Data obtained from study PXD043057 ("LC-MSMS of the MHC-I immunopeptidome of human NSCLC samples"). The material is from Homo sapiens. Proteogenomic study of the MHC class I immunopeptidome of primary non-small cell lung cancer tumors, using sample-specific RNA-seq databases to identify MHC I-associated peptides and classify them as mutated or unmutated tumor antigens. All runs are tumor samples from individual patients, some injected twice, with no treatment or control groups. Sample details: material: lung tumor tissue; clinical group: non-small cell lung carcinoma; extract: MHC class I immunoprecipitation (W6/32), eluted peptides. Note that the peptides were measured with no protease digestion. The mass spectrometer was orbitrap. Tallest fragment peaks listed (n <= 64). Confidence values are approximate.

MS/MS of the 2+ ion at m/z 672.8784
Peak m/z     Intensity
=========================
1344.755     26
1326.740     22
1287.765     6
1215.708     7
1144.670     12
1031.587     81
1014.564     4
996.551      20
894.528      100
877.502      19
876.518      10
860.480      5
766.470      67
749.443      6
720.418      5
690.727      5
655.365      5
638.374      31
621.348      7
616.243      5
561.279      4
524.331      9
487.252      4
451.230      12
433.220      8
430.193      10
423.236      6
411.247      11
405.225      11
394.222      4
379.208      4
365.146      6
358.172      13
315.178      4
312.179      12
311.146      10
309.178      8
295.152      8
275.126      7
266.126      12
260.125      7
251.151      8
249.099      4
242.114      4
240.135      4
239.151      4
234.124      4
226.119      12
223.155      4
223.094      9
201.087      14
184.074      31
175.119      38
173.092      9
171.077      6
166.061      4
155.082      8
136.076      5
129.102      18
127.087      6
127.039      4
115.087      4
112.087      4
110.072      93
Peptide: EALHQKNIVHR
Posterior probability: 99%
Also possible: none in contention
PTMs: none
Elemental formula: C58H97N21O16
Calculated monoisotopic mass: 1343.7422 Da
Intensity explained: 68%
Cleavages seen: 10 of 10
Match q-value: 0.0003
Source protein: Serine/threonine-protein kinase 40 (STK40, Q8N2I9)
Position in protein: 186-196
Protein's organism: Homo sapiens
Observed mass: 1343.742 Da
Residues whose order the peaks leave open: none
Annotation: 110.072 = immonium H; 112.087 = immonium R-NH3; 173.092 = a2; 175.119 = y1; 201.087 = b2; 223.155 = LH-CO internal; 251.151 = LH internal; 266.126 = HQ internal; 295.152 = y2-NH3; 312.179 = y2; 379.208 = LHQ internal; 394.222 = y3-NH3; 411.247 = y3; 423.236 = a4; 433.220 = b4-H2O; 451.230 = b4; 524.331 = y4; 561.279 = b5-H2O; 621.348 = y5-NH3; 638.374 = y5; 749.443 = y6-NH3; 766.470 = y6; 877.502 = y7-NH3; 894.528 = y7; 1014.564 = y8-NH3; 1031.587 = y8; 1144.670 = y9; 1215.708 = y10; 1344.755 = precursor